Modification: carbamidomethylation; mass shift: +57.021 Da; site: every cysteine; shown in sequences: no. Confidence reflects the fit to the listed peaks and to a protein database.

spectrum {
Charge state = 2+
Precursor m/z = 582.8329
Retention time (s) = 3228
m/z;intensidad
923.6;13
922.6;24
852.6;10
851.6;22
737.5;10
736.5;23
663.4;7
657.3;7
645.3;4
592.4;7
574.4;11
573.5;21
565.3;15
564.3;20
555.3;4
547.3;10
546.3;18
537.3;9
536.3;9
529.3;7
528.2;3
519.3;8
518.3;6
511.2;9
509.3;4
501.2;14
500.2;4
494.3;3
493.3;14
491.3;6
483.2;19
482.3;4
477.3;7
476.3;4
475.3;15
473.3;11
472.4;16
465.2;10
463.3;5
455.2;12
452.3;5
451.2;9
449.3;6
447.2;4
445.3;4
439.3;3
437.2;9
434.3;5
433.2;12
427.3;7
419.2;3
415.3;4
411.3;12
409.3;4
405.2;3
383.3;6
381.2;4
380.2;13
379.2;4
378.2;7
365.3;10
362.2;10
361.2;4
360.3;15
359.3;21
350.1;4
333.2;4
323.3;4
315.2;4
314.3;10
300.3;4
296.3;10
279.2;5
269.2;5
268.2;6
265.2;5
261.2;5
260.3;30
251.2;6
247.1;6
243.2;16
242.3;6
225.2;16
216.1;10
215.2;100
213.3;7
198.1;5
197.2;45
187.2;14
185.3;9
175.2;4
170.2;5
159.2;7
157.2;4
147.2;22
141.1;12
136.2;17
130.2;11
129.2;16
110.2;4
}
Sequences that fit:
* ELADYTLVLK (99%)
Chemical formula: C54H89N11O17; Monoisotopic mass: 1163.6438 Da; Mass error: +6.4 ppm; Bonds covered: 8 of 9; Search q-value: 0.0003; Species: Trypanosoma brucei; Order not fixed by the main ion series: E1-L2
Peak annotations: y1 147.2, y2 260.3, y3 359.3, y4 472.4, y5 573.5, y6 736.5, y7 851.6, y8 922.6, b2 243.2, b3 314.3, b5 592.4, y1-H2O 129.2, y2-H2O 242.3, b2-H2O 225.2, b3-H2O 296.3, b4-H2O 411.3, a2 215.2, a5 564.3, immonium Y 136.2, y6 iso1 737.5, y7 iso1 852.6, y8 iso1 923.6

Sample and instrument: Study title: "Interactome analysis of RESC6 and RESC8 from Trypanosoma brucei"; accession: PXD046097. Organism: Trypanosoma brucei. The sample: strain: procyclic form 29-13; material: mitochondrial extract; extract: streptavidin pulldown of biotinylated proteins; genotype: RESC6-TurboID, RESC14 RNAi. Protease used: trypsin. The peptide ions were fragmented by HCD; the mass spectrometer was Orbitrap Fusion Lumos. Expect fragment mass errors of up to 0.5 m/z.